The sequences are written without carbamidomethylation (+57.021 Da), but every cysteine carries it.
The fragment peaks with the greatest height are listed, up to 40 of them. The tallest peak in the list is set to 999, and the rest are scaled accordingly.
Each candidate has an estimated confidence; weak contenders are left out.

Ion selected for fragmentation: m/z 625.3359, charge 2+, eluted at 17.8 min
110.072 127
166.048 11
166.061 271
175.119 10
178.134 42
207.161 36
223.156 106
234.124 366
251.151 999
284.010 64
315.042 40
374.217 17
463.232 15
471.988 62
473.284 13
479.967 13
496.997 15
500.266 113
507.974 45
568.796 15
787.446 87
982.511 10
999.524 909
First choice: IHPDGEKVAQR, probability 0.99
Modified residues: none | Chemical formula: C53H88N18O17 | Calculated monoisotopic mass: 1248.6575 Da | Precursor mass error: -0.2 ppm | Share of listed intensity explained: 71% | Source protein: Tubulinyl-Tyr carboxypeptidase 1 (VASH1, Q7L8A9) | Protein positions: 84-94 | Taxon: Homo sapiens | Neutral mass: 1248.657 Da
Peak assignments:
m/z 110.072: H immonium
m/z 175.119: y1
m/z 223.156: a2
m/z 251.151: b2
m/z 374.217: y3
m/z 463.232: b4
m/z 473.284: y4
m/z 500.266: y9++
m/z 568.796: y10++
m/z 787.446: y7
m/z 999.524: y9

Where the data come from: Source organism: Homo sapiens. Proteolysis was carried out with trypsin. The data were collected using HCD fragmentation.